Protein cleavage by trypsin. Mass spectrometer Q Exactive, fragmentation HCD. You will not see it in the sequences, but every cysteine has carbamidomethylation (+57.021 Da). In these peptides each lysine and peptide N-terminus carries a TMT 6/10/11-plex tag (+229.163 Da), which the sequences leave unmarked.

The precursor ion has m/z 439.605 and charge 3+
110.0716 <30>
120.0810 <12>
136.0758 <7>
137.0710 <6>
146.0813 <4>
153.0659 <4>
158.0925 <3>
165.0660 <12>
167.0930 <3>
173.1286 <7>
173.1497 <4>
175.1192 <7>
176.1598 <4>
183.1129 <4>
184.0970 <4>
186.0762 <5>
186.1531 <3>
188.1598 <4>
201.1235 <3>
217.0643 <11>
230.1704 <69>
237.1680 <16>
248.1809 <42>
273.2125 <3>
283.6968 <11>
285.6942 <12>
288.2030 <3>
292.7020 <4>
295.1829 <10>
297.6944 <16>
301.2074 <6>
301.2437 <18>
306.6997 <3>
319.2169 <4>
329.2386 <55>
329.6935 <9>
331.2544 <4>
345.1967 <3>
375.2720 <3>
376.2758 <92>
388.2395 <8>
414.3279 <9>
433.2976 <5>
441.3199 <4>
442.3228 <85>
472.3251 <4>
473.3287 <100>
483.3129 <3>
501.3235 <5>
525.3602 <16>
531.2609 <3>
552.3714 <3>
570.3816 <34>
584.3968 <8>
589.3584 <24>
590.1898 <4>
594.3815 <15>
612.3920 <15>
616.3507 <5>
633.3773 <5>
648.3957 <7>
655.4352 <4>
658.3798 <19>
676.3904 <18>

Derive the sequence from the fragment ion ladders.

The precursor is at m/z 439.605, its charge is 3+, and its neutral mass is 1315.793 Da.

y series, read from the C-terminus, beginning at water plus a proton (19.018):
y1 376.2758: +357.2580 = K(+229.16)
y2 473.3287: +97.0529 = P
y3 570.3816: +97.0529 = P
MH+ - last y ion: 746.42 = a stretch that the mass alone does not identify

b series (read from the N-terminus; start 1.007, a proton):
b1 329.2386: +328.2313 = V with the terminal +229.16
b2 442.3228: +113.0842 = L/I
b3 589.3584: +147.0356 = M(+15.99)
b4 676.3904: +87.0320 = S

b 676.3904 plus y 570.3816 differs from the neutral mass plus two protons by 71.04 = A

The spectrum matches VIM[Oxidation]SAPPK, whose calculated mass is 1315.794 Da. The mass differences alone cannot distinguish L from I.

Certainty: secure, 99%
Annotation:
ion	m/z
y1 +K	376.2758
y2 +P	473.3287
y2(2+)	237.1680
y3 +P	570.3816
y3(2+)	285.6942
b1 +V	329.2386
b2 +I	442.3228
b3 +M[Oxidation]	589.3584
b4 +S	676.3904
y3-H2O	552.3714
b3-CH4SO	525.3602
b4-CH4SO	612.3920
b4-H2O	658.3798
a1	301.2437
a2	414.3279
a4	648.3957
whole tag	230.1704